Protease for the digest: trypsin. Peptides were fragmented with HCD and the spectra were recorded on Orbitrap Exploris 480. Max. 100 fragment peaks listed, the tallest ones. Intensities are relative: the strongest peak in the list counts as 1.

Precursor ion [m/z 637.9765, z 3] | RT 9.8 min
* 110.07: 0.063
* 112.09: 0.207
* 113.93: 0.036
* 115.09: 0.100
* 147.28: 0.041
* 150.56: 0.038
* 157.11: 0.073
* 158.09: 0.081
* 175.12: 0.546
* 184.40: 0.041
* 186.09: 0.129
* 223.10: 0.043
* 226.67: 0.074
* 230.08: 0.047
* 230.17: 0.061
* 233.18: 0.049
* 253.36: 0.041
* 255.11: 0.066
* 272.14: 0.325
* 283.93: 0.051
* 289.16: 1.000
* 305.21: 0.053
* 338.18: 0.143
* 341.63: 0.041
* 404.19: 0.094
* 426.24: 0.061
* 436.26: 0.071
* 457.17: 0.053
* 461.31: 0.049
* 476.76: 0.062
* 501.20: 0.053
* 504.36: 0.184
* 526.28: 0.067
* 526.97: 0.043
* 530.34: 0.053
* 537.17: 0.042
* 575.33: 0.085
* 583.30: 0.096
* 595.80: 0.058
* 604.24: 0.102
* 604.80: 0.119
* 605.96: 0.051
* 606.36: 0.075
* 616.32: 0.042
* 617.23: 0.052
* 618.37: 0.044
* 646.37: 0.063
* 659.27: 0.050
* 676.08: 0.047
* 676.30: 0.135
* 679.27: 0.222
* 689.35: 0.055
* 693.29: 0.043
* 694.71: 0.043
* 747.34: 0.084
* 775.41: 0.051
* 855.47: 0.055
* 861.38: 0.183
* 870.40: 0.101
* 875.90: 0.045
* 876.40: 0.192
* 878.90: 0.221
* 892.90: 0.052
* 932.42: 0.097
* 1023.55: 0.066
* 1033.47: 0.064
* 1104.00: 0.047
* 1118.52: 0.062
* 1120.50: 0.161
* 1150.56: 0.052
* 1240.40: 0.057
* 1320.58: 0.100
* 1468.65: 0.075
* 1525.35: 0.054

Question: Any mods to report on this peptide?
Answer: Yes, specifically a TMTpro tag on the N-terminus.

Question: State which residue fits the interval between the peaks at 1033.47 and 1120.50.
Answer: Subtraction gives 87.03, which matches the residue mass of serine (S) (87.03).

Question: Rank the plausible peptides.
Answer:
1. (tmtpro)-MRAESTANAGQSDNR (confidence 0.99)

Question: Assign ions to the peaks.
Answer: 112.09: R-NH3 immonium; 157.11: y1-H2O; 158.09: y1-NH3; 175.12: y1; 186.09: int. AN; 230.08: int. DN; 272.14: y2-NH3; 289.16: y2; 305.21: tag ion; 404.19: y3; 436.26: b1; 526.28: b7++; 575.33: b2-NH3; 583.30: b8++; 646.37: b3-NH3; 659.27: y6-NH3; 676.30: y6; 747.34: y7; 775.41: b4-NH3; 861.38: y8; 932.42: y9; 1033.47: y10; 1120.50: y11; 1320.58: y13

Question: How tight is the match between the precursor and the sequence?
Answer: Referenced to the computed m/z of 637.9803, the error is -5.9 ppm.

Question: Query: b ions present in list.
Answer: b1, b7 and b8.

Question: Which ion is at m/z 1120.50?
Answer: That peak, m/z 1120.50, is y11: the last 11 residues (STANAGQSDNR), charge 1+.

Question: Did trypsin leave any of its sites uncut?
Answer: The peptide has 1, after R2.